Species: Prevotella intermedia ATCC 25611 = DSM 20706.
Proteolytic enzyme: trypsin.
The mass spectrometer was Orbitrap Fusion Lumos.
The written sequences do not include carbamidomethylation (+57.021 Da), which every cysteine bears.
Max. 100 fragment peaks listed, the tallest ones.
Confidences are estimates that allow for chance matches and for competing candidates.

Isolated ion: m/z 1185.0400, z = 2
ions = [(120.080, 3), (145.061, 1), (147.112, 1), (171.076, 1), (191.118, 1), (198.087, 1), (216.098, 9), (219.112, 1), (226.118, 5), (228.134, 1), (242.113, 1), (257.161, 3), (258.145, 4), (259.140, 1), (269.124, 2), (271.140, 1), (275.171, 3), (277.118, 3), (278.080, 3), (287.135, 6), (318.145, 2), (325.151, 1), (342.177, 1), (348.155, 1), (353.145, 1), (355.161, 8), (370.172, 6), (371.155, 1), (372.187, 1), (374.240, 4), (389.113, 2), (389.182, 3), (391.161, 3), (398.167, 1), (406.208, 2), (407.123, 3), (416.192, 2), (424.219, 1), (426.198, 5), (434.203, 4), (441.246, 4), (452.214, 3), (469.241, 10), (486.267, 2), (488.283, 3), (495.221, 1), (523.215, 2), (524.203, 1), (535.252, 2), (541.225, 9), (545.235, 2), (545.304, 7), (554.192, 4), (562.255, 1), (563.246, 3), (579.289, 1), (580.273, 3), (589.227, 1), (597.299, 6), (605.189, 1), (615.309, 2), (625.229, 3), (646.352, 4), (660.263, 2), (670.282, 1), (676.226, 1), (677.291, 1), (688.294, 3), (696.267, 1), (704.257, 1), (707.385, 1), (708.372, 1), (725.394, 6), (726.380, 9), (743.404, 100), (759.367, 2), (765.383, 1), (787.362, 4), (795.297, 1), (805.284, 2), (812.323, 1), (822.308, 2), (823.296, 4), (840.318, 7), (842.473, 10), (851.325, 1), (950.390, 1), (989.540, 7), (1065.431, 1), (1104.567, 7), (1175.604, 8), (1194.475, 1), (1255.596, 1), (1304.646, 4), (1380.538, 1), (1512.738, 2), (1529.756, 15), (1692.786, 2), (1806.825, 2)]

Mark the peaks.
147.112 is y1, 275.171 is y2, 374.240 is y3, 488.283 is y4, 545.304 is y5, 646.352 is y6, 743.404 is y7, 842.473 is y8, 989.540 is y9, 1104.567 is y10, 1175.604 is y11, 1304.646 is y12, 1529.756 is y14, 765.383 is y14++, 1692.786 is y15, 1806.825 is y16, 145.061 is b2, 216.098 is b3, 287.135 is b4, 434.203 is b5, 563.246 is b6, 677.291 is b7, 840.318 is b8, 1065.431 is b10, 1194.475 is b11, 1380.538 is b13, 257.161 is y2-H2O, 258.145 is y2-NH3, 725.394 is y7-H2O, 726.380 is y7-NH3, 1512.738 is y14-NH3, 198.087 is b3-H2O, 269.124 is b4-H2O, 416.192 is b5-H2O, 545.235 is b6-H2O, 660.263 is b7-NH3, 822.308 is b8-H2O, 823.296 is b8-NH3, 259.140 is a4, 406.208 is a5, 535.252 is a6, 812.323 is a8, 191.118 is int. AF-CO, 219.112 is int. AF, 226.118 is int. PQ, 228.134 is int. VQ, 271.140 is int. GNV, 277.118 is int. FE, 278.080 is int. NM[Dioxidation], 342.177 is int. NVQ, 348.155 is int. AFE, 355.161 is int. PQE, 370.172 is int. PTGN, 372.187 is int. TGNV, 389.113 is int. ENM[Dioxidation]-H2O, 391.161 is int. FEN, 407.123 is int. ENM[Dioxidation], 426.198 is int. PQEA, 469.241 is int. PTGNV, 541.225 is int. PQEAD, 554.192 is int. FENM[Dioxidation], 597.299 is int. PTGNVQ, 688.294 is int. PQEADF, 120.080 is immonium F

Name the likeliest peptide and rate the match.
1. SGAAFENM[Dioxidation]PQEADFVPTGNVQK - strong, 90%

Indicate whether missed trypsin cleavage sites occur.
Count: 0.